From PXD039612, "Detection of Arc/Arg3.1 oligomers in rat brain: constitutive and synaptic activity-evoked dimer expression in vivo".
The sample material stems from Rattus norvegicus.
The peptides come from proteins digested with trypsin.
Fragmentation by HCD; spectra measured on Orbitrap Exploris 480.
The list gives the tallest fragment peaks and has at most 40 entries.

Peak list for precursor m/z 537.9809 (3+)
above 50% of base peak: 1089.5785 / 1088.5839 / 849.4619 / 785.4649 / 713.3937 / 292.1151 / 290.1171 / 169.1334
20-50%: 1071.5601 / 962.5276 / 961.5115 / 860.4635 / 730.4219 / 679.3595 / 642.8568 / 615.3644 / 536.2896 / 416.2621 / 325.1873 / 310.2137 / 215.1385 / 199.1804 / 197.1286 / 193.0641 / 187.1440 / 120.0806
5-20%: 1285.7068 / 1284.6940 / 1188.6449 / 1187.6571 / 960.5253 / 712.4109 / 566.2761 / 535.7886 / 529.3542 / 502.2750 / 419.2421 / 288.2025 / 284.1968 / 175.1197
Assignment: ITIPVQT[Dehydrated]FSNLQIR, 0.85 / other, 0.15
Mods: dehydration on T7
Formula: C74H122N20O20
Matched intensity: 51%
Cleavages seen: 9 of 13
Protein match: Glial fibrillary acidic protein (Gfap, P47819)
Location: 375-388
Measured neutral mass: 1610.921 Da
Explained peaks: 175.1197 -> y1, 288.2025 -> y2, 416.2621 -> y3, 730.4219 -> y6, 960.5253 -> y8, 1088.5839 -> y9, 1187.6571 -> y10, 1284.6940 -> y11, 642.8568 -> y11(2+), 215.1385 -> b2, 712.4109 -> y6-H2O, 713.3937 -> y6-NH3, 860.4635 -> y7-NH3, 1071.5601 -> y9-NH3, 535.7886 -> y9-H2O(2+), 536.2896 -> y9-NH3(2+), 197.1286 -> b2-H2O, 310.2137 -> b3-H2O, 187.1440 -> a2, 325.1873 -> internal-PVQ, 120.0806 -> immonium F, 1089.5785 -> y9 isotope, 1285.7068 -> y11 isotope